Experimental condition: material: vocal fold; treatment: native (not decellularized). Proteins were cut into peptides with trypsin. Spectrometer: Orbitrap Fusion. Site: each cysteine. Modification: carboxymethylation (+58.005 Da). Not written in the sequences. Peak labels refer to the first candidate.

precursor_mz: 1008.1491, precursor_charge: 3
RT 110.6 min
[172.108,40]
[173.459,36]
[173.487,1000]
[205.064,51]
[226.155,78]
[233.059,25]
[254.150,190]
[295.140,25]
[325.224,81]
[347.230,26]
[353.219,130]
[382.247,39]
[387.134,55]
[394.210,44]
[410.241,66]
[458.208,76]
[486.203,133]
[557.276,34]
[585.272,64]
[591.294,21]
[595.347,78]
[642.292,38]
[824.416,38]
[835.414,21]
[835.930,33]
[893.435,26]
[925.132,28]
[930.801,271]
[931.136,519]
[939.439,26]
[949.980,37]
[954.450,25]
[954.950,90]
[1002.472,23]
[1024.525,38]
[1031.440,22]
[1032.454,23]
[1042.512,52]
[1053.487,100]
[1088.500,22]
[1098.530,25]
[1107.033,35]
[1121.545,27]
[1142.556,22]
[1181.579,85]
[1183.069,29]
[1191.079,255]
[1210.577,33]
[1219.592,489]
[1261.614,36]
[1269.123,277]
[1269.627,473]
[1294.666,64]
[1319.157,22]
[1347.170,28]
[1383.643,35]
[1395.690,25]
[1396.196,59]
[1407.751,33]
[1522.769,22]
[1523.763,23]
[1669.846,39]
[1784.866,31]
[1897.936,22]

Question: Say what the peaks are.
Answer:
347.23  y3 +TVK
595.35  y5 +TF
824.42  y7 +ND
1053.49  y9 +ND
1181.58  y10 +K
591.29  y10^2
1294.67  y11 +I
1407.75  y12 +I
1522.77  y13 +D
1669.85  y14 +F
1784.87  y15 +D
1897.94  y16 +I
1107.03  y19^2 +EAD
1142.56  y20^2 +A
1191.08  y21^2 +P
1219.59  y22^2 +G
1269.12  y23^2 +V
1347.17  y25^2 +GV
1395.69  y26^2 +P
930.80  y26^3
233.06  b2 +CA
387.13  b4 +PG
486.20  b5 +V
585.27  b6 +V
642.29  b7 +G
1042.51  b20^2
1098.53  y19-NH3^2
1210.58  y22-H2O^2
205.06  a2
458.21  a5
557.28  a6
1002.47  prec-NH3^3
254.15  int PGV
353.22  int PGVV
410.24  int PGVVG
931.14  y26^3 iso1
1269.63  y23^2 iso1
1396.20  y26^2 iso1
1523.76  y13 iso1

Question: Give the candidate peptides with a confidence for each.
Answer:
1. CAPGVVGPAEADIDFDIIKNDNDTFTVK (prob. 0.99)